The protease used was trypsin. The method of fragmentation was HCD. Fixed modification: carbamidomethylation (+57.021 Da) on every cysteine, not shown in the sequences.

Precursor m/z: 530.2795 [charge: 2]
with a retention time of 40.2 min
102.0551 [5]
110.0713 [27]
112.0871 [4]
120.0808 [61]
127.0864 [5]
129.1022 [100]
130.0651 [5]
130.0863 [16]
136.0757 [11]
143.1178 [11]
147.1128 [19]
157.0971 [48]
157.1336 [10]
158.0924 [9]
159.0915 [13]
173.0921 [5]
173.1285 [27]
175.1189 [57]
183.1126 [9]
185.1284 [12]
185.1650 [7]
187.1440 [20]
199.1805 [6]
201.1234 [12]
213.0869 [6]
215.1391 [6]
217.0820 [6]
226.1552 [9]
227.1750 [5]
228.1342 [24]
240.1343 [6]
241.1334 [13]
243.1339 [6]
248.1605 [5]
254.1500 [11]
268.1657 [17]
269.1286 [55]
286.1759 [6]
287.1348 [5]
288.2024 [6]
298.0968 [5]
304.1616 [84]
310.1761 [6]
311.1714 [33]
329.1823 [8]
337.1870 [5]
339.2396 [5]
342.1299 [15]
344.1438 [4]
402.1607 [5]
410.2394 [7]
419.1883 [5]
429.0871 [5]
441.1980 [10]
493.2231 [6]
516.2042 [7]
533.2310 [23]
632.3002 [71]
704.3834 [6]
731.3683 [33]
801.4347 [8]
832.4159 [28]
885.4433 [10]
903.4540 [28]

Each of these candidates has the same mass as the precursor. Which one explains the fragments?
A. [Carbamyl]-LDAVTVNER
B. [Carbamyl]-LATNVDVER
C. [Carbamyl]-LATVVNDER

C fits best. The matched b and y ions number 5 for A, 9 for B and 11 for C.

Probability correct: 99%
Peak identities: 129.1022 (a1) | 304.1616 (y2) | 632.3002 (y5) | 175.1189 (y1) | 157.0971 (b1) | 731.3683 (y6) | 311.1714 (b3-H2O) | 832.4159 (y7) | 903.4540 (y8) | 173.1285 (internal-TV-CO) | 228.1342 (b2) | 533.2310 (y4) | 201.1234 (internal-TV) | 183.1126 (internal-TV-H2O) | 158.0924 (y1-NH3) | 329.1823 (b3) | 516.2042 (y4-NH3) | 410.2394 (b4-H2O) | 419.1883 (y3) | 173.0921 (internal-AT) | 102.0551 (Imm-E) | 287.1348 (y2-NH3) | 402.1607 (y3-NH3) | 112.0871 (Imm-R-NH3)